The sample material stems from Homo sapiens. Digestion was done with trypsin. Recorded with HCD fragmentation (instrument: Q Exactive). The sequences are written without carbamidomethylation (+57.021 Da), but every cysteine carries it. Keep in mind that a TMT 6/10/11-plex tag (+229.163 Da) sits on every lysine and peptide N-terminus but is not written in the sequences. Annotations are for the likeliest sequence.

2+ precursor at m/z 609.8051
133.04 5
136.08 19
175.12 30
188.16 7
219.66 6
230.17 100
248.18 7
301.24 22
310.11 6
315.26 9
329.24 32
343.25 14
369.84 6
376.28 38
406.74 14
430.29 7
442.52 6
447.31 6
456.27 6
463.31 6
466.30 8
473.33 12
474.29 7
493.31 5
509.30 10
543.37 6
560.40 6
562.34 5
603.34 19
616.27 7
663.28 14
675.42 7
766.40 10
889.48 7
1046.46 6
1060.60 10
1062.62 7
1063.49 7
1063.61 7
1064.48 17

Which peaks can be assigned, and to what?
175.12 y1
616.27 y4
343.25 b1
474.29 b2
603.34 b3
766.40 b4
315.26 a1
136.08 Imm-Y
230.17 tag ion

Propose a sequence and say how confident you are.
LMEYYDR
Confidence in the match: 95%

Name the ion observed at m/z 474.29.
The identity of the m/z 474.29 peak is b2: the first 2 residues (LM), charge 1+.

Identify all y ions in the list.
y1 and y4.

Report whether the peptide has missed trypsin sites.
No missed sites.